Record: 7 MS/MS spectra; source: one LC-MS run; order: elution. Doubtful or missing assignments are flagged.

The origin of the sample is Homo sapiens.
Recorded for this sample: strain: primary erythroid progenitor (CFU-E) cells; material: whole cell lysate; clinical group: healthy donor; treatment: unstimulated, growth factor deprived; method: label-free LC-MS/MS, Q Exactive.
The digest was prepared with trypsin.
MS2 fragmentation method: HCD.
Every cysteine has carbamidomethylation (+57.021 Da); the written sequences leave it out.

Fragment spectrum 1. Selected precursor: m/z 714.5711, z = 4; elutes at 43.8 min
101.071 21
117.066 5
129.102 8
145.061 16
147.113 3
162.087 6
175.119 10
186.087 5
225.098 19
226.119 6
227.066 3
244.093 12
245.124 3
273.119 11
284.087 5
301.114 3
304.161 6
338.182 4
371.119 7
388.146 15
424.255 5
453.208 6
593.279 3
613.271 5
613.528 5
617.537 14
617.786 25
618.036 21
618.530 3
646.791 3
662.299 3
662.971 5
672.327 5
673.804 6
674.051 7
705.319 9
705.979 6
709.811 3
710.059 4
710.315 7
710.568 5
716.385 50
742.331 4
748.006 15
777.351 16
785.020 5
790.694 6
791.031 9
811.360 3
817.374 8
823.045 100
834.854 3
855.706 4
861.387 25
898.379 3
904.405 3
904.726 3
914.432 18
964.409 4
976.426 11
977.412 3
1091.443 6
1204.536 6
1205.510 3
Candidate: SGQDPQQEQEQERERDPQQEQER with an M+1 precursor (prob. 80%)
Matched peaks:
101.071,Imm-Q
117.066,a(2)+
145.061,b(2)+
175.119,y(1)+
186.087,internal GQ
226.119,internal PQ
244.093,internal QD
245.124,a(3)+
273.119,b(3)+
301.114,internal GQD
304.161,y(2)+
371.119,b(4)-NH3+
388.146,b(4)+
593.279,y(9)++
705.319,y(16)+++
709.811,p-H2O++++
710.059,p-NH3++++
710.315,p-NH3++++ isotope
710.568,p-NH3++++ 2nd isotope
748.006,y(17)+++
790.694,y(18)+++
791.031,y(18)+++ isotope
817.374,y(6)+
823.045,y(19)+++
861.387,y(20)+++
904.405,b(15)-H2O++
914.432,y(7)+

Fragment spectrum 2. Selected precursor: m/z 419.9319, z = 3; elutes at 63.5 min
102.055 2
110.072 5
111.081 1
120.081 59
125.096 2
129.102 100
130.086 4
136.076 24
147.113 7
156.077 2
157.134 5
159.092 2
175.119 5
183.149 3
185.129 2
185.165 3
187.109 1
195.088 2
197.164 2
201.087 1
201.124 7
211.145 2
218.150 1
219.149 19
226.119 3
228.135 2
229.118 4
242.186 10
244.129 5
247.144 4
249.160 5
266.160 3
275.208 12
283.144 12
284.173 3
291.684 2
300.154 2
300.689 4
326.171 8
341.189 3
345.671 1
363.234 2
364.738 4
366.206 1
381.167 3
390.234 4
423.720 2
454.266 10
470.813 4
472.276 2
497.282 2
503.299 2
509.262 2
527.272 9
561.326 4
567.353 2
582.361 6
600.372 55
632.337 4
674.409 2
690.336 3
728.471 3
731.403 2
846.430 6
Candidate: (ac)-KFVIKPIDKK (prob. 85%)
Molecular formula: C61H104N14O14; Share of listed intensity explained: 59%; Bond coverage: 7 of 9; Order not fixed by the main ion series: V3-I4, P6-I7
Matched peaks:
120.081,Imm-F
129.102,y(1)-H2O+
130.086,y(1)-NH3+
147.113,y(1)+
187.109,y(3)-NH3++
275.208,y(2)+
291.684,y(5)-H2O++
300.689,y(5)++
326.171,internal PID
363.234,y(9)+++
364.738,y(6)++
390.234,y(3)+
454.266,internal KPID
470.813,y(8)++
582.361,y(5)-H2O+
600.372,y(5)+
728.471,y(6)+

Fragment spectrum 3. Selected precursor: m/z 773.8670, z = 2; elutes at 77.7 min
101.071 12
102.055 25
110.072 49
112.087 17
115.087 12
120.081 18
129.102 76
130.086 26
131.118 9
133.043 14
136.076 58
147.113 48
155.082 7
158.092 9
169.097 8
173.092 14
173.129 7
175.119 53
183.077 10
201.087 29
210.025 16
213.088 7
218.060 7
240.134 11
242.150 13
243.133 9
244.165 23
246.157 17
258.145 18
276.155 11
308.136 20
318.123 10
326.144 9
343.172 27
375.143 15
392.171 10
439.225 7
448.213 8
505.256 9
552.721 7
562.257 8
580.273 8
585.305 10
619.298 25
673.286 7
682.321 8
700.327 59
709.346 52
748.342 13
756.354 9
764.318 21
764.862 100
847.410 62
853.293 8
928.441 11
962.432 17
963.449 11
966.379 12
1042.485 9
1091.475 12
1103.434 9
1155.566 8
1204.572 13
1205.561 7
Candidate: EGRLEDVENLGCR (prob. 99%)
Molecular formula: C61H103N21O24S; Share of listed intensity explained: 49%; Bond coverage: 10 of 12; Protein: Anaphase-promoting complex subunit 7 (ANAPC7, Q9UJX3); Organism: Homo sapiens; Order not fixed by the main ion series: G2-R3, G11-C12
Matched peaks:
102.055,a(1)+
112.087,Imm-R-NH3
133.043,Imm-C(cam)
158.092,y(1)-NH3+
175.119,y(1)+
218.060,internal GC
243.133,internal LE
318.123,y(2)-NH3+
326.144,b(3)-NH3+
343.172,b(3)+
375.143,y(3)-NH3+
392.171,y(3)+
505.256,y(4)+
585.305,b(5)+
619.298,y(5)+
682.321,b(6)-H2O+
700.327,b(6)+
709.346,y(12)++
748.342,y(6)+
764.862,p-H2O++
847.410,y(7)+
928.441,b(8)+
962.432,y(8)+
1042.485,b(9)+
1091.475,y(9)+
1155.566,b(10)+
1204.572,y(10)+

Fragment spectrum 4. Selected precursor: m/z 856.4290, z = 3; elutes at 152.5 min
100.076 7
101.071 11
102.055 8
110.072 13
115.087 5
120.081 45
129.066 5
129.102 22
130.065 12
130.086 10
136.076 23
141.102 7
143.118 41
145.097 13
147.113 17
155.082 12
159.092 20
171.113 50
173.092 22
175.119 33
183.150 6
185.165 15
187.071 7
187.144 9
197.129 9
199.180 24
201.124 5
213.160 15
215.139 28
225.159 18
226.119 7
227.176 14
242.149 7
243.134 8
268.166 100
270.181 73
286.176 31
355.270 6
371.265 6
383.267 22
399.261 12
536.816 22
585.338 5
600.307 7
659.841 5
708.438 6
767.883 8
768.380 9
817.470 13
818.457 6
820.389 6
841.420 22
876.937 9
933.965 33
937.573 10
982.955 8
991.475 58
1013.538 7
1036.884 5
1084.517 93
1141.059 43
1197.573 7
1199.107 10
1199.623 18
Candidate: ATILWDNAFSEMDRVPFVVAER with an M+1 precursor (prob. 90%)
Molecular formula: C116H176N30O34S; Share of listed intensity explained: 72%; Bond coverage: 11 of 21; Protein: Signal transducer and activator of transcription 6 (STAT6, P42226); Organism: Homo sapiens; Order not fixed by the main ion series: A1-T2, S10-E11, M12-D13, R14-E21
Matched peaks:
102.055,Imm-E
120.081,Imm-F
143.118,internal VA-CO
145.097,a(2)+
155.082,b(2)-H2O+
159.092,Imm-W
171.113,internal VA
173.092,b(2)+
175.119,y(1)+
187.144,internal TI-CO
197.129,internal VP
199.180,internal IL-CO
215.139,internal TI
227.176,internal IL
268.166,b(3)-H2O+
270.181,internal VVA
286.176,b(3)+
371.265,a(4)+
399.261,b(4)+
536.816,y(9)++
585.338,b(5)+
659.841,y(11)++
767.883,y(13)++
768.380,y(13)++ isotope
841.420,y(14)++
876.937,y(15)++
933.965,y(16)++
982.955,y(17)-NH3++
991.475,y(17)++
1084.517,y(18)++
1141.059,y(19)++

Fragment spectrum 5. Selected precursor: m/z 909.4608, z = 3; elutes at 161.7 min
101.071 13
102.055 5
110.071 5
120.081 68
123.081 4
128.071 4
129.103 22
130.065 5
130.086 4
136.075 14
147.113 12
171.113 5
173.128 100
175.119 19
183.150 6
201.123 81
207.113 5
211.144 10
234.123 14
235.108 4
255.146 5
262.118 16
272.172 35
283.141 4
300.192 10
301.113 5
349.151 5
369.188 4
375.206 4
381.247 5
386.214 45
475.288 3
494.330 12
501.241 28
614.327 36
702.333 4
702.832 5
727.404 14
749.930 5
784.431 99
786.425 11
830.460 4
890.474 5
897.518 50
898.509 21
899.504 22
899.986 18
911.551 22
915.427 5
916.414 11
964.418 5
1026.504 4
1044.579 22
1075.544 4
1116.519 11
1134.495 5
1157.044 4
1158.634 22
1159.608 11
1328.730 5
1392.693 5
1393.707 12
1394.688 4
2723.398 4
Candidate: TVVN(deam)GKECINFASFNFLGLLDNPR (prob. 65%); else TVVNGKECIN(deam)FASFNFLGLLDNPR (prob. 20%); else TVVNGKECINFASFN(deam)FLGLLDNPR (prob. 15%)
Too few site-determining ions to place the modification firmly.
Protein: Serine palmitoyltransferase 1 (SPTLC1, O15269); Organism: Homo sapiens
Matched peaks (top candidate):
102.055,Imm-E
120.081,Imm-F
171.113,internal LG
173.128,a(2)+
175.119,y(1)+
201.123,b(2)+
207.113,internal SF-CO
234.123,internal NF-CO
235.108,internal SF
255.146,y(2)-NH3+
262.118,internal NF
272.172,y(2)+
300.192,b(3)+
349.151,internal SFN
369.188,y(3)-NH3+
375.206,internal INF
386.214,y(3)+
501.241,y(4)+
614.327,y(5)+
702.333,b(13)-H2O++
702.832,b(13)-NH3++
727.404,y(6)+
784.431,y(7)+
897.518,y(8)+
915.427,b(16)++
1044.579,y(9)+
1116.519,b(10)+
1158.634,y(10)+

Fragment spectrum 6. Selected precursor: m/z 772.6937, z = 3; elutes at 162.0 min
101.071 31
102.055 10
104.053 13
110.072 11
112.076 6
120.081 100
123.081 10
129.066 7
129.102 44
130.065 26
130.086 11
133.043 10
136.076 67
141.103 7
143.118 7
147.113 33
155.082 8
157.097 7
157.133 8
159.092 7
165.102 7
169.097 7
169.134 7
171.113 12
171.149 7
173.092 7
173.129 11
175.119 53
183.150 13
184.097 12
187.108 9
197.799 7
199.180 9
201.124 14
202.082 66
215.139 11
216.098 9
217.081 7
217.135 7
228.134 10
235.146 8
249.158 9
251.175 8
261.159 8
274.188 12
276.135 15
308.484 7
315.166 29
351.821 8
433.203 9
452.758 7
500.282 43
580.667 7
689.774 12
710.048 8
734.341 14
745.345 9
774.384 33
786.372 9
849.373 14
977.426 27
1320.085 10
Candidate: SNIMTLLFQCMQDSM(ox)PEVR (prob. 90%)
Molecular formula: C96H158N26O32S4; Share of listed intensity explained: 43%; Bond coverage: 8 of 18; Protein: Transportin-2 (TNPO2, O14787); Organism: Homo sapiens; Order not fixed by the main ion series: S1-N2, M4-M11, S14-M15, P16-E17
Matched peaks:
101.071,Imm-Q
102.055,Imm-E
104.053,Imm-M
120.081,Imm-F
133.043,Imm-C(cam)
175.119,y(1)+
202.082,b(2)+
274.188,y(2)+
315.166,b(3)+
500.282,y(4)+
689.774,y(11)-H2O++
734.341,y(6)+
849.373,y(7)+
977.426,y(8)+

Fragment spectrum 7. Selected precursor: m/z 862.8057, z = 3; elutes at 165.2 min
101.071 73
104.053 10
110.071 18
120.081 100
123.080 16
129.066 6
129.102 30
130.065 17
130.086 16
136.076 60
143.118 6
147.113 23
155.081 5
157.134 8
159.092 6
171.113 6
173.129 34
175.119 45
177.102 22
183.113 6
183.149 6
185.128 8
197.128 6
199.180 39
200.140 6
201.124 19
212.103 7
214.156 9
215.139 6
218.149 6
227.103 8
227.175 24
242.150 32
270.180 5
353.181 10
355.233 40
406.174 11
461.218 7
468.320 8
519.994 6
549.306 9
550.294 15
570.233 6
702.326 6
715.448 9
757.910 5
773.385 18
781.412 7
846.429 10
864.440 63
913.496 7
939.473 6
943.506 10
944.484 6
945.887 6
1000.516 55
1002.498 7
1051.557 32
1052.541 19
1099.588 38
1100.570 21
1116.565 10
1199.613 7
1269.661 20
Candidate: LLQLKNFN(deam)TLMAVVGGLSHSSISR (prob. 30%); else LLQLKN(deam)FNTLMAVVGGLSHSSISR (prob. 30%); else LLQLQNFNTLMAVVGGLSHSSISR with an M+1 precursor (prob. 25%)
Matched peaks (top candidate):
101.071,Imm-Q
104.053,Imm-M
110.071,Imm-H
120.081,Imm-F
175.119,y(1)+
199.180,a(2)+
227.175,b(2)+
270.180,internal AVV
355.233,b(3)+
468.320,b(4)+
549.306,y(5)+
550.294,y(11)++
773.385,y(7)+
943.506,y(9)+
1000.516,y(10)+
1051.557,y(20)-NH3++
1099.588,y(11)+